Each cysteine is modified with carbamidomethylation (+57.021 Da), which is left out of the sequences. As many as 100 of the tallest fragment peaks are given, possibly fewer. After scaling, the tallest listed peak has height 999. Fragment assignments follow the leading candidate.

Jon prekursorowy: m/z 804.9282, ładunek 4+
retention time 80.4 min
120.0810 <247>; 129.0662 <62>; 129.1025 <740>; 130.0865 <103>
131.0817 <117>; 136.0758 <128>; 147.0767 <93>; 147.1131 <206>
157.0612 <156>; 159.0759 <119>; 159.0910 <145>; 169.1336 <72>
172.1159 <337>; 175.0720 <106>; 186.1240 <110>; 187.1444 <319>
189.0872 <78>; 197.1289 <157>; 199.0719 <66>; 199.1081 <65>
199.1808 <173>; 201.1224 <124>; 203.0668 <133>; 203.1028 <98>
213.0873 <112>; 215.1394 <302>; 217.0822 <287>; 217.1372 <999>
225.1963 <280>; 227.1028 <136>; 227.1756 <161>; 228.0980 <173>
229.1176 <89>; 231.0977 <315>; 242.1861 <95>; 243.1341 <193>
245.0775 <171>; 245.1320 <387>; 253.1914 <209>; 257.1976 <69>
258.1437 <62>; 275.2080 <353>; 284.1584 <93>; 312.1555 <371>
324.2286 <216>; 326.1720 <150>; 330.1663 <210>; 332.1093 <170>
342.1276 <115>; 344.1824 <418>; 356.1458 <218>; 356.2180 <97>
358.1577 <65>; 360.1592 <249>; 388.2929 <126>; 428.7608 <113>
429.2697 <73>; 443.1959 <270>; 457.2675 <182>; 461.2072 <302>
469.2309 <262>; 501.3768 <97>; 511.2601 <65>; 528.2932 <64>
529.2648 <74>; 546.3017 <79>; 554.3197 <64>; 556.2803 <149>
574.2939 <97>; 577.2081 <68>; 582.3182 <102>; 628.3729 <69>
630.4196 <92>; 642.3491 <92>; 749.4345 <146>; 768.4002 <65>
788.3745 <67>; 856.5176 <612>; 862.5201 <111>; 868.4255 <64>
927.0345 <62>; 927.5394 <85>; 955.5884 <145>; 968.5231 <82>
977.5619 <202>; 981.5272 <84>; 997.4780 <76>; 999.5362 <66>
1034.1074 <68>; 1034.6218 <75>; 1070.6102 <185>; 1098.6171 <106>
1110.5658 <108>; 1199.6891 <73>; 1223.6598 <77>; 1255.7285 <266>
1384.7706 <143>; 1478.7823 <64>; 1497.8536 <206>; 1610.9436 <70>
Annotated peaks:
- 147.1131: y1+ +K
- 275.2080: y2+ +K
- 388.2929: y3+ +I
- 501.3768: y4+ +L
- 630.4196: y5+ +E
- 856.5176: y7+ +PE
- 428.7608: y7++
- 955.5884: y8+ +V
- 1070.6102: y9+ +D
- 1255.7285: y11+ +GK
- 628.3729: y11++
- 1384.7706: y12+ +E
- 1497.8536: y13+ +L
- 749.4345: y13++
- 1610.9436: y14+ +I
- 862.5201: y15++ +L
- 927.0345: y16++ +E
- 977.5619: y17++ +T
- 1034.1074: y18++ +I
- 1098.6171: y19++ +E
- 245.1320: b2+ +ML
- 360.1592: b3+ +D
- 461.2072: b4+ +T
- 574.2939: b5+ +I
- 129.1025: y1-H2O+
- 130.0865: y1-NH3+
- 257.1976: y2-H2O+
- 443.1959: b4-H2O+
- 556.2803: b5-H2O+
- 217.1372: a2+
- 312.1555: internal-DVP
- 326.1720: internal-VPE
- 330.1663: internal-LDT
- 332.1093: internal-SDE
- 344.1824: internal-EIT
- 356.1458: internal-PEE
- 356.2180: internal-ELI
- 457.2675: internal-ITEL
- 469.2309: internal-PEEL
- 582.3182: internal-PEELI
- 927.5394: y16++ 13C
Possible peptides:
  MLDTISSASDEITELILEGKDVPEELIKK	99%
PTMs: none
Monoisotopic mass: 3215.6734 Da
Intensity explained: 55%
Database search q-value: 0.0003
Organism: Treponema denticola
Precursor neutral mass: 3215.684 Da
Order taken from the database: M1-L2, S6-D10, G19-K20, P23-E24

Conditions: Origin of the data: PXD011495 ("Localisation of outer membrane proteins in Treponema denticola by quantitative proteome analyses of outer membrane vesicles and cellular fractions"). Sample: Treponema denticola ATCC 35405. Sample conditions: strain: ATCC 35405. Proteolytic enzyme: trypsin. MS2 spectra: HCD, acquired on Q Exactive.